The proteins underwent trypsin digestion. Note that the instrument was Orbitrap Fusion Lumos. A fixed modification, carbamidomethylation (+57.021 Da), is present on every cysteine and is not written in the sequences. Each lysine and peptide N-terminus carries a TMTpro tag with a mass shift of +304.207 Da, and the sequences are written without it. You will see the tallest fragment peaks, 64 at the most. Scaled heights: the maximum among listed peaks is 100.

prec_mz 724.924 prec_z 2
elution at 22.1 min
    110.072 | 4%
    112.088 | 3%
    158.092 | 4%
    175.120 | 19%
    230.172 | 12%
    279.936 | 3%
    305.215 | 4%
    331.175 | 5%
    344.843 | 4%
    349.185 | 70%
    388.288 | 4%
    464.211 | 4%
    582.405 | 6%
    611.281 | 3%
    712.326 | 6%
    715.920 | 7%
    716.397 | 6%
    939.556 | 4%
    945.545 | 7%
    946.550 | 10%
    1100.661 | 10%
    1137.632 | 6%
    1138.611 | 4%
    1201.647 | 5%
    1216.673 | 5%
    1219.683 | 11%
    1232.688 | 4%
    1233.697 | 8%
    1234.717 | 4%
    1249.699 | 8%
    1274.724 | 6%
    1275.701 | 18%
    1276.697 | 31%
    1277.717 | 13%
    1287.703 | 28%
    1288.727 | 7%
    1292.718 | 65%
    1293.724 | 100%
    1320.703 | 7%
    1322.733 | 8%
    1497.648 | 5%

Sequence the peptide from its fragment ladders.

The neutral mass calculated from the precursor m/z 724.924 and charge 2+ is 1447.833 Da.

The y ions, taken from the C-terminus, build up from water plus a proton (19.018):
y1 175.120: +156.102 = R
y3 349.185: +174.065 = maybe S + S
y4 464.211: +115.026 = D
y5 611.281: +147.070 = F
y6 712.326: +101.045 = T
Gap from the last y ion to MH+: 736.51 = K(+304.21) with the terminal +304.21

b ladder, starting at 1.007 for a proton, read from the N-terminus:
b? 1100.661: +1099.654 = a gap of unknown composition
b? 1274.724: +174.063 = maybe S + S
Between the last b ion and the whole peptide (MH+ - H2O): 156.11 = R

So far the sequence reads KTFD(174.063 Da)R, with masses in place of the unread parts.

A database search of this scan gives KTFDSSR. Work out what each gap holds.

- SS: calculated 174.064, observed 174.063
Peptide mass: 1447.828 Da (calculated).

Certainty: 99%
Peak labels: imm(R-NH3) (112.088) | y1-NH3 (158.092) | y1 (175.120) | cleaved tag (305.215) | y3-H2O (331.175) | y3 (349.185) | y4 (464.211) | y5 (611.281) | y6 (712.326) | precursor-H2O^2+ (715.920) | b4 (1100.661) | b6 (1274.724)